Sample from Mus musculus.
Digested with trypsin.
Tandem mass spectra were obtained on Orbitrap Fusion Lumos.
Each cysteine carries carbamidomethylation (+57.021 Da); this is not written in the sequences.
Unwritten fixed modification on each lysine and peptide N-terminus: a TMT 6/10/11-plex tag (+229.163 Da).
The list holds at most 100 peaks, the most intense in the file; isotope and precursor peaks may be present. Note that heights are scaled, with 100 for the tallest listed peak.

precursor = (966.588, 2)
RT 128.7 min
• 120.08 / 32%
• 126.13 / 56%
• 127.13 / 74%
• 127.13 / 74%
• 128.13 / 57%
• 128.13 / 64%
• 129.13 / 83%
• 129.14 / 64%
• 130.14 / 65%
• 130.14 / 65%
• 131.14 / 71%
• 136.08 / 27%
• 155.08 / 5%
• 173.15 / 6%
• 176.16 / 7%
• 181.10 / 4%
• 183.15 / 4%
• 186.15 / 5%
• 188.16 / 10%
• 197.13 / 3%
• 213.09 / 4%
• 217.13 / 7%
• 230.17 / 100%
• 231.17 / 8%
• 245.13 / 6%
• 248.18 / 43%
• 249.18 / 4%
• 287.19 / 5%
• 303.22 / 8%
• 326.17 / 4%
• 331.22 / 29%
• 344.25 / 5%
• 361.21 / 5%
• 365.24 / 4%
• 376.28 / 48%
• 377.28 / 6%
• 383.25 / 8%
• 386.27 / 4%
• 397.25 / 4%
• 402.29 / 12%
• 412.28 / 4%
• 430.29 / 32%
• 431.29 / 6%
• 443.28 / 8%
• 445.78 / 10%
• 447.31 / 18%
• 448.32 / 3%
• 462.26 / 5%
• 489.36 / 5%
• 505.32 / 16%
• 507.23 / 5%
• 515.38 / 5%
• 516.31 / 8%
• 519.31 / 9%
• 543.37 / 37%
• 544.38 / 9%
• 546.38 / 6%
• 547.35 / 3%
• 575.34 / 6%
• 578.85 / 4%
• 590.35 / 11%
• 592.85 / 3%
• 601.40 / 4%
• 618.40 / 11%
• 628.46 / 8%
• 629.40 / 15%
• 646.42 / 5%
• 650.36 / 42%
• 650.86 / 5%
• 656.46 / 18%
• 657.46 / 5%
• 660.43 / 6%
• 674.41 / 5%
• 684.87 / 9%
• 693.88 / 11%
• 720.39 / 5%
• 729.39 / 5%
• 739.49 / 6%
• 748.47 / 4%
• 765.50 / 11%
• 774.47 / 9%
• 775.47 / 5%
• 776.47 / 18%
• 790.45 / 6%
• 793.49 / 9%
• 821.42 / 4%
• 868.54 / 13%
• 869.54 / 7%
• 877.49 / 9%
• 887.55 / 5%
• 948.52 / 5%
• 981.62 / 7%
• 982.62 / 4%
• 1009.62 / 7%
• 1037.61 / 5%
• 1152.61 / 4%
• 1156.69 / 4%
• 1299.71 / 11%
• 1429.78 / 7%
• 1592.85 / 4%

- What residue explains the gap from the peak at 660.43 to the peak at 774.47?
  With a residue mass of 114.04, asparagine (N) matches the gap of 114.04.

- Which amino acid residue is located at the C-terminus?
  K, lysine.

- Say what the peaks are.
  m/z 376.28: y1
m/z 447.31: y2
m/z 546.38: y3
m/z 660.43: y4
m/z 774.47: y5
m/z 887.55: y6
m/z 331.22: b1
m/z 430.29: b2
m/z 543.37: b3
m/z 656.46: b4
m/z 412.28: b2-H2O
m/z 739.49: b5-CH4SO
m/z 868.54: b6-CH4SO
m/z 981.62: b7-CH4SO
m/z 303.22: a1
m/z 402.29: a2
m/z 515.38: a3
m/z 628.46: a4
m/z 230.17: tag ion
m/z 126.13: reporter
m/z 127.13: reporter
m/z 127.13: reporter
m/z 128.13: reporter
m/z 128.13: reporter
m/z 129.13: reporter
m/z 129.14: reporter
m/z 130.14: reporter
m/z 130.14: reporter
m/z 131.14: reporter
m/z 231.17: tag ion isotope
m/z 377.28: y1 isotope
m/z 431.29: b2 isotope
m/z 448.32: y2 isotope
m/z 544.38: b3 isotope
m/z 657.46: b4 isotope
m/z 775.47: y5 isotope
m/z 869.54: b6-CH4SO isotope
m/z 982.62: b7-CH4SO isotope

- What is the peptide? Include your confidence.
  TVLIM(+15.99)ELINNVAK
Probability: 99%
Lower-ranked matches: -